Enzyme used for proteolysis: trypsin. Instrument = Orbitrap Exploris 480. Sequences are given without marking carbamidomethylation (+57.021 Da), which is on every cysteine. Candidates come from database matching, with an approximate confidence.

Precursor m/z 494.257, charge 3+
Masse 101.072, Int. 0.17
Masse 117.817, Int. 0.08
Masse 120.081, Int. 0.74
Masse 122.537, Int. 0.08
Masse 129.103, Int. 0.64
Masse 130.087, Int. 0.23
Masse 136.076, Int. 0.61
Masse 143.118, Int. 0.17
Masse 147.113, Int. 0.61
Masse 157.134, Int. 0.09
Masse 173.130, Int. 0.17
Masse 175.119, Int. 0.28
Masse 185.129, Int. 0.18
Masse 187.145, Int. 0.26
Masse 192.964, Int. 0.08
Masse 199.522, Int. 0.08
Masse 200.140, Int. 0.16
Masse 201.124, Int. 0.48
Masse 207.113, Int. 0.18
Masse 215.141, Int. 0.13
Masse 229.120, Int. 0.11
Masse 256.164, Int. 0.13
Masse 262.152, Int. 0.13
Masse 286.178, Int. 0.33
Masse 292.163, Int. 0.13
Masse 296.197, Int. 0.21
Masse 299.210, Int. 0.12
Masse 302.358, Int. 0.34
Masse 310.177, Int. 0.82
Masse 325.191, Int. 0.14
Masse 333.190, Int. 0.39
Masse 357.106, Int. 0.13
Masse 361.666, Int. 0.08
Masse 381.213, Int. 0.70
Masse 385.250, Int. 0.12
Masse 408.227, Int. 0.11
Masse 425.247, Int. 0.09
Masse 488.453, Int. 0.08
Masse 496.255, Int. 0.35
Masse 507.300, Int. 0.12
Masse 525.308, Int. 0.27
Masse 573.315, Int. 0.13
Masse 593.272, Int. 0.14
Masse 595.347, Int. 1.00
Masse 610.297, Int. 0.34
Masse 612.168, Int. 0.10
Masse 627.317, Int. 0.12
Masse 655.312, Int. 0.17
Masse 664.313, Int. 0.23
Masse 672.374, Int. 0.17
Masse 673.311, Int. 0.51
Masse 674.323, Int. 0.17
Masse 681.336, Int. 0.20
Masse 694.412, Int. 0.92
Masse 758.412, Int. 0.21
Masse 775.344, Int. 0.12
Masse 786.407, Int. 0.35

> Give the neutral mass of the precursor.
1479.749 Da, the result of (m/z minus 1.00728) times 3.

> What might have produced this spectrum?
VPLNTFQANYASR
P(correct): 99%

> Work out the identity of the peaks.
F immonium (120.081), Y immonium (136.076), y3 (333.190), y4 (496.255), y5 (610.297), y1 (175.119), b5 (525.308), y6-NH3 (664.313), y6 (681.336), Q immonium (101.072), b6 (672.374), y5-NH3 (593.272), internal PLN (325.191), y2 (262.152), b5-H2O (507.300)

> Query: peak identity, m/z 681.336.
The ion y6 gives the peak at m/z 681.336; it corresponds to the last 6 residues (ANYASR), charge 1+.

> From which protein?
Uncharacterized protein YBL059W (YBL059W, P34224), residues 96 to 108.

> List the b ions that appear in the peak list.
b5 and b6.